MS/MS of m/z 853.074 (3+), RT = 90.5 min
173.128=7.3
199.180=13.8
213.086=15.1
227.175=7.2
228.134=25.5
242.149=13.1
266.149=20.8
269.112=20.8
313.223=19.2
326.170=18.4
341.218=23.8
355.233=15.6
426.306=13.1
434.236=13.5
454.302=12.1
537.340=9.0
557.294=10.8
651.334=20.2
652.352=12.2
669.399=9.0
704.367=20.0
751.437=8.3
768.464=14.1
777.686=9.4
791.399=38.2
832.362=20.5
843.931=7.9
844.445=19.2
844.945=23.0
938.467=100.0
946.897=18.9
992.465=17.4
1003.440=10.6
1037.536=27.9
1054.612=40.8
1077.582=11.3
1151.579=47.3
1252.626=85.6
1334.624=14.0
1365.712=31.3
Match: IIPDILGGDPEYC[Carbamidomethyl]NIMHADGAGTK, probability 60%
Annotated peaks:
173.128=7.3 <none>
199.180=13.8 <a2>
213.086=15.1 <none>
227.175=7.2 <b2>
228.134=25.5 <none>
242.149=13.1 <none>
266.149=20.8 <none>
269.112=20.8 <none>
313.223=19.2 <none>
326.170=18.4 <none>
341.218=23.8 <none>
355.233=15.6 <none>
426.306=13.1 <none>
434.236=13.5 <none>
454.302=12.1 <none>
537.340=9.0 <none>
557.294=10.8 <none>
651.334=20.2 <none>
652.352=12.2 <none>
669.399=9.0 <none>
704.367=20.0 <none>
751.437=8.3 <none>
768.464=14.1 <none>
777.686=9.4 <y22+++>
791.399=38.2 <none>
832.362=20.5 <y15++>
843.931=7.9 <none>
844.445=19.2 <none>
844.945=23.0 <none>
938.467=100.0 <none>
946.897=18.9 <y18++>
992.465=17.4 <none>
1003.440=10.6 <y19++>
1037.536=27.9 <none>
1054.612=40.8 <none>
1077.582=11.3 <none>
1151.579=47.3 <none>
1252.626=85.6 <none>
1334.624=14.0 <none>
1365.712=31.3 <none>
Likely also present: VGALLTNVFSGNVTTGR [z=2] - 228.134 -> b3 | 341.218 -> b4 | 434.236 -> y4 | 454.302 -> b5 | 704.367 -> y7 | 768.464 -> b8 | 791.399 -> y8 | 938.467 -> y9 | 1037.536 -> y10 | 1151.579 -> y11 | 1252.626 -> y12 | 1365.712 -> y13

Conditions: Peptides were produced with trypsin as the protease. Fragmentation: HCD; instrument: Orbitrap Exploris 480.